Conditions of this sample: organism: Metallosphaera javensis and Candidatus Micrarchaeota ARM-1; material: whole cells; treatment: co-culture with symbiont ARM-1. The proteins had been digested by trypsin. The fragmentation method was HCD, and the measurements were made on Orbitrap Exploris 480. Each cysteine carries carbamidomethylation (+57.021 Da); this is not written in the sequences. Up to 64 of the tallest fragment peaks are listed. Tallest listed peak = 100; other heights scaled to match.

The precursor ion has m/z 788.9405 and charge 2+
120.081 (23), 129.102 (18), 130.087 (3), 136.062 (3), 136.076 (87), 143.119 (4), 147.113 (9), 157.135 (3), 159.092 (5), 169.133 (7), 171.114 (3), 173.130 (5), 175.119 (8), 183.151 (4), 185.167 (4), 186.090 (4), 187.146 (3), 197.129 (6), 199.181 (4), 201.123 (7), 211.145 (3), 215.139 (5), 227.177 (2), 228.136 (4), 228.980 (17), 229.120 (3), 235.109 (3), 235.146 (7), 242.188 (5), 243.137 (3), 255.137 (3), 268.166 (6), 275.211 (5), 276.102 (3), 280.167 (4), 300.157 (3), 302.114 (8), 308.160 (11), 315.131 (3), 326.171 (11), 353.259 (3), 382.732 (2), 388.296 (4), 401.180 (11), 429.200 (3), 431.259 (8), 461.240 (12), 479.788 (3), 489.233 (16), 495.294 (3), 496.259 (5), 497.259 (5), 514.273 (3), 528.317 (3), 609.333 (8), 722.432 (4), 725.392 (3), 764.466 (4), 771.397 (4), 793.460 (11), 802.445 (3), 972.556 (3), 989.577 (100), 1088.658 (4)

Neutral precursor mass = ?
1575.866 Da, from (m/z − 1.00728) × 2.

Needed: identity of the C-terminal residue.
R, that is, arginine.

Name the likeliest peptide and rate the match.
(-17.03)-QTIYVPVAILGYTR
Probability: 99%

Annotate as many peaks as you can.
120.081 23 ?
129.102 18 ?
130.087 3 ?
136.062 3 ?
136.076 87 immonium Y
143.119 4 VA-CO internal
147.113 9 ?
157.135 3 ?
159.092 5 ?
169.133 7 VP-CO internal
171.114 3 VA internal
173.130 5 ?
175.119 8 y1
183.151 4 ?
185.167 4 ?
186.090 4 ?
187.146 3 TI-CO internal
197.129 6 VP internal
199.181 4 IL-CO internal
201.123 7 ?
211.145 3 ?
215.139 5 TI internal
227.177 2 IL internal
228.136 4 ?
228.980 17 ?
229.120 3 ?
235.109 3 ?
235.146 7 ?
242.188 5 ?
243.137 3 ?
255.137 3 ?
268.166 6 PVA internal
275.211 5 ?
276.102 3 ?
280.167 4 ?
300.157 3 ?
302.114 8 ?
308.160 11 b3-H2O
315.131 3 ?
326.171 11 b3
353.259 3 ?
382.732 2 ?
388.296 4 ?
401.180 11 ?
429.200 3 ?
431.259 8 ?
461.240 12 a4
479.788 3 ?
489.233 16 b4
495.294 3 y9 2+
496.259 5 y4
497.259 5 ?
514.273 3 ?
528.317 3 ?
609.333 8 y5
722.432 4 y6
725.392 3 ?
764.466 4 ?
771.397 4 ?
793.460 11 y7
802.445 3 ?
972.556 3 y9-NH3
989.577 100 y9
1088.658 4 y10

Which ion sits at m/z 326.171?
Identity of m/z 326.171: b3 - the first 3 residues (QTI), charge 1+.

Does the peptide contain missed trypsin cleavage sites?
None were missed.